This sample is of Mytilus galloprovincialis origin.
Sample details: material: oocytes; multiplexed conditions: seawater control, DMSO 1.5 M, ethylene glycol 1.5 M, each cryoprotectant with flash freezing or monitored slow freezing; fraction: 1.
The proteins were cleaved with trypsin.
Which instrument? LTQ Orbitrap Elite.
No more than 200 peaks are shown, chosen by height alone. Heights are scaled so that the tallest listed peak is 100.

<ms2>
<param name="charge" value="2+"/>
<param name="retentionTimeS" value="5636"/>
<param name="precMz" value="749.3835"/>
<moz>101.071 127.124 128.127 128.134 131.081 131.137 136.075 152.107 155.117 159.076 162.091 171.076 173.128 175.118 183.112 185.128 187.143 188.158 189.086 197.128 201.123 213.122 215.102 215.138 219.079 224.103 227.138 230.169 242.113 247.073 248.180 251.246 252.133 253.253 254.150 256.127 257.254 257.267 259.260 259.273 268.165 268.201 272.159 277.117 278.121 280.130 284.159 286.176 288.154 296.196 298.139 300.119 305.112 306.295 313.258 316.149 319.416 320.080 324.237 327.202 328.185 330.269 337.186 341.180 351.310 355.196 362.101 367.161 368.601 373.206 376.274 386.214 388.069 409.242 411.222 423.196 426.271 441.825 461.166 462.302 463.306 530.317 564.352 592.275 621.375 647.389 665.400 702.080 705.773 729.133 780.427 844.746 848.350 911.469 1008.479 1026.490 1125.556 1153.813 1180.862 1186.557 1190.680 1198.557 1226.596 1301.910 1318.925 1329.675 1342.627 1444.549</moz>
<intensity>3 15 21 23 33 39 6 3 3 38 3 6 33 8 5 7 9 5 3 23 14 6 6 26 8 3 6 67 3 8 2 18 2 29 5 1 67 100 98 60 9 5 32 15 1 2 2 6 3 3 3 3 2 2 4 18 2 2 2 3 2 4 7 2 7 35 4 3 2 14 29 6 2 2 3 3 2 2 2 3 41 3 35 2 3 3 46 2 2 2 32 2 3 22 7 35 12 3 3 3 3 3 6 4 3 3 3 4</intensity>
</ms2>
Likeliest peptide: SALTVDMDTTSK[TMT6plex]
Conf.: 99%
Could also be: none
Mods: a TMT 6/10/11-plex tag on K12
Formula: C59[13C]4H109N14[15N]O24S
Error: -4.7 ppm
Matched intensity: 44%
Backbone bonds with an ion: 10 of 11
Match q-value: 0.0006
Source protein: Uncharacterized protein (MGAL_10B092382B, A0A8B6HP92)
Neutral mass: 1496.752 Da
Assigned peaks: 376.274 = y1, 463.306 = y2, 564.352 = y3, 665.400 = y4, 780.427 = y5, 911.469 = y6, 1026.490 = y7, 1125.556 = y8, 1226.596 = y9, 159.076 = b2, 272.159 = b3, 373.206 = b4, 647.389 = y4-H2O, 1008.479 = y7-H2O, 254.150 = b3-H2O, 355.196 = b4-H2O, 268.165 = int ALT-H2O, 286.176 = int ALT, 298.139 = int TVD-H2O, 316.149 = int TVD, 362.101 = int DMD, 461.166 = int VDMD, 230.169 = intact tag, 127.124 = reporter ion, 128.127 = reporter ion, 128.134 = reporter ion, 131.137 = reporter ion